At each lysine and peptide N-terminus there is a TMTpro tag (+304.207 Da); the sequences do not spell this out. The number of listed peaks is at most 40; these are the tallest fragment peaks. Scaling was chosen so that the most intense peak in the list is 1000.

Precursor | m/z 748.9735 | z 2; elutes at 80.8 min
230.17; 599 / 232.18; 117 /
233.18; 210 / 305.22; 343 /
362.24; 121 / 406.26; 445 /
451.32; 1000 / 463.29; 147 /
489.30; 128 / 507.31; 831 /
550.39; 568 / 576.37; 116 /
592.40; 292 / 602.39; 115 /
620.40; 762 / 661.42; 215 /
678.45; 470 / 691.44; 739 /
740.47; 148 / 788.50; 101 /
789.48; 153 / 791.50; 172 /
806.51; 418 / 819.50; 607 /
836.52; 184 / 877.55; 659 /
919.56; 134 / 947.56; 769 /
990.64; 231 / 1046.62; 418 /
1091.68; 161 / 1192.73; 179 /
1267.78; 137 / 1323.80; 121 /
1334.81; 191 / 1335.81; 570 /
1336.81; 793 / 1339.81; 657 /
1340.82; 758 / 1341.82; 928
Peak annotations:
451.32,y1
550.39,y2
678.45,y3
806.51,y4
877.55,y5
990.64,y6
1091.68,y7
406.26,b1
507.31,b2
620.40,b3
691.44,b4
819.50,b5
947.56,b6
1046.62,b7
661.42,y3-NH3
788.50,y4-H2O
789.48,y4-NH3
489.30,b2-H2O
602.39,b3-H2O
592.40,a3
791.50,a5
919.56,a6
740.47,parent-NH3 2+
305.22,cleaved tag
Proposed peptides:
1. TTIAQQVK | 0.99
Elemental formula: C54[13C]14H119N13[15N]4O19
Calculated mass: 1495.9219 Da
Precursor mass error: +7.0 ppm
Intensity explained: 63%
Protein: Vesicle-fusing ATPase (Nsf, P46460)
Position in protein: 692-699
Taxon: Mus musculus
Order not shown by the fragments: none

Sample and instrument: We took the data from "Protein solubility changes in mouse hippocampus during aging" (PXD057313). The sample was obtained from Mus musculus. Experimental condition: run type: fraction series; material: hippocampus; fraction: 1. Proteolytic enzyme: trypsin. Mass spectrometer Orbitrap Exploris 480, fragmentation HCD.